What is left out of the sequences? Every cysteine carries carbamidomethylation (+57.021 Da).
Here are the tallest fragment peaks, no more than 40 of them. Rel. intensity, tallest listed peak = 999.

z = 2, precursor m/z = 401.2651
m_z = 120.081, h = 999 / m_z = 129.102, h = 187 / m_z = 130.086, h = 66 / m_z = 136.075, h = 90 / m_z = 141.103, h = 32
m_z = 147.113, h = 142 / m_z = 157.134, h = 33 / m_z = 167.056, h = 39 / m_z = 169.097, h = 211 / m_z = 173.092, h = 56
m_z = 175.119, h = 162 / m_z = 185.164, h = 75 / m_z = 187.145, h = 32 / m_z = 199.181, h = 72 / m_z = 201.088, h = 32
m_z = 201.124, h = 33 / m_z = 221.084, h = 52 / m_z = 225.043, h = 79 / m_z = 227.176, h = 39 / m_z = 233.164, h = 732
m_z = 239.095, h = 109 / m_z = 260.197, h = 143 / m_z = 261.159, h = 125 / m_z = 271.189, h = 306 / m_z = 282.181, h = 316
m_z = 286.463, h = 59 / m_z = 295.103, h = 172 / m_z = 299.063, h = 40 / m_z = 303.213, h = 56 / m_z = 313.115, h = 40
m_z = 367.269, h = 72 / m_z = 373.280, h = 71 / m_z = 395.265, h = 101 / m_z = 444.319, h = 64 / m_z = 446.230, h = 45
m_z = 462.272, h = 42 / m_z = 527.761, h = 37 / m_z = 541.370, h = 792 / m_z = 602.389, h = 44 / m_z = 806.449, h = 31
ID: FLPAILK, probable
PTMs: none | Formula: C41H68N8O8 | Calculated monoisotopic mass: 800.5160 Da | Mass error: -0.5 ppm | Matched intensity: 75% | Cleavages seen: 5 of 6 | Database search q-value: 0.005
Ions assigned: imm. F (120.081), y1-H2O (129.102), y1-NH3 (130.086), internal PA-CO (141.103), y1 (147.113), internal PA (169.097), internal IL-CO (199.181), internal IL (227.176), a2 (233.164), y2 (260.197), b2 (261.159), y5++ (271.189), internal LPA (282.181), y3 (373.280), internal LPAI (395.265), y4 (444.319), y5 (541.370)

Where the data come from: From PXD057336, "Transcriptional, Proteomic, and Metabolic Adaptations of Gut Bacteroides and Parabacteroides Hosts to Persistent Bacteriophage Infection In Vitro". Protease for the digest: trypsin. Tandem mass spectra were obtained on Orbitrap Exploris 480 by means of HCD fragmentation.